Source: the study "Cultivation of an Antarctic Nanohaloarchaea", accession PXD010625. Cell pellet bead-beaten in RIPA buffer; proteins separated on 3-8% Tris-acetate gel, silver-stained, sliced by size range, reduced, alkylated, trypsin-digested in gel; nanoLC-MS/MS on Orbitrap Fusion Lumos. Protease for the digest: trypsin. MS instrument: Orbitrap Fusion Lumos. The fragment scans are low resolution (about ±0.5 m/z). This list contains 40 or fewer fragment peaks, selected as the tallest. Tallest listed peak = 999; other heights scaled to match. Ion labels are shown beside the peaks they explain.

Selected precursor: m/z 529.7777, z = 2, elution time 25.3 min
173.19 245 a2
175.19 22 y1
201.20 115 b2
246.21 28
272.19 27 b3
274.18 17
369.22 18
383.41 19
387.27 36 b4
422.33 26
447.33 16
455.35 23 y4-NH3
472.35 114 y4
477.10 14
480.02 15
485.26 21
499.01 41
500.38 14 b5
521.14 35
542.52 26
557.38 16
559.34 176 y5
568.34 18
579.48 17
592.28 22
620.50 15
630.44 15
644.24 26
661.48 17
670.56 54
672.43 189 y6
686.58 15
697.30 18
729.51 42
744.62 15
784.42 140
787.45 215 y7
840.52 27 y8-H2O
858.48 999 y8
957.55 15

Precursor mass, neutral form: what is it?
Result 1057.541 Da; calc: (m/z − 1.00728) × 2.

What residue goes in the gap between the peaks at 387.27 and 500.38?
The peaks are 113.11 apart, matching leucine or isoleucine (L/I) with residue mass 113.08.

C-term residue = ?
Arginine (R)

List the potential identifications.
1. TVADLSPAER [very strong, 99%]

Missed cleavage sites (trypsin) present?
There are none.

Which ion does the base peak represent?
m/z: 858.48 | Ion: y8 | Description: the last 8 residues (ADLSPAER), charge 1+